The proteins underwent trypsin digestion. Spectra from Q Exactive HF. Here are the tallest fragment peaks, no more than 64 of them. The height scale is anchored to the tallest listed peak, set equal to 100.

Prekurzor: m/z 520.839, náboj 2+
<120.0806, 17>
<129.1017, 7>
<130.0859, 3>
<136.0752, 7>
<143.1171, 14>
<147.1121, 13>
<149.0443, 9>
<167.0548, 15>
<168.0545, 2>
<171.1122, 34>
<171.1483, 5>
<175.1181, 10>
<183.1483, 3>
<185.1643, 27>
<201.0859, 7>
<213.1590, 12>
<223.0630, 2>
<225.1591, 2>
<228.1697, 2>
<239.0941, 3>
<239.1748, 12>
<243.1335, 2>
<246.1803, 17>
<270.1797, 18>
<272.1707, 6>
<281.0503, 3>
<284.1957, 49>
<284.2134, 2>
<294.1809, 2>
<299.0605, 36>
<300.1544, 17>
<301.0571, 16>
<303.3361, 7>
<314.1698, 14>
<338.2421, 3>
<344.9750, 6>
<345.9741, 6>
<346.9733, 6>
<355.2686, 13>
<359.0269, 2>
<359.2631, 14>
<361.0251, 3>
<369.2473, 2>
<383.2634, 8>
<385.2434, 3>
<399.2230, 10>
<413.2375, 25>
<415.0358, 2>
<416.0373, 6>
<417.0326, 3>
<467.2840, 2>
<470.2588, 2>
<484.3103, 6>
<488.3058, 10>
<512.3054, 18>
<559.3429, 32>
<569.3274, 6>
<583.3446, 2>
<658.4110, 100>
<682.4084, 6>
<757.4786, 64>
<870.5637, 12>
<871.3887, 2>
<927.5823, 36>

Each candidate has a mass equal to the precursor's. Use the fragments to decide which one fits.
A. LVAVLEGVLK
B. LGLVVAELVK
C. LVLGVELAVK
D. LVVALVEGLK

Best fit: B

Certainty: very high
What each peak is:
y6 658.4110
y7 757.4786
b3 284.1957
y9 927.5823
b2 171.1122
y5 559.3429
int LV-CO 185.1643
int VAEL 413.2375
int GLV 270.1797
y2 246.1803
int VAE 300.1544
y3 359.2631
int AEL 314.1698
a2 143.1171
y1 147.1121
a4 355.2686
int LV 213.1590
y8 870.5637
int VVAE 399.2230
y4 488.3058
b4 383.2634
y1-H2O 129.1017
int AE 201.0859
b7 682.4084
y1-NH3 130.0859
y2-H2O 228.1697
int EL 243.1335
int GLVV 369.2473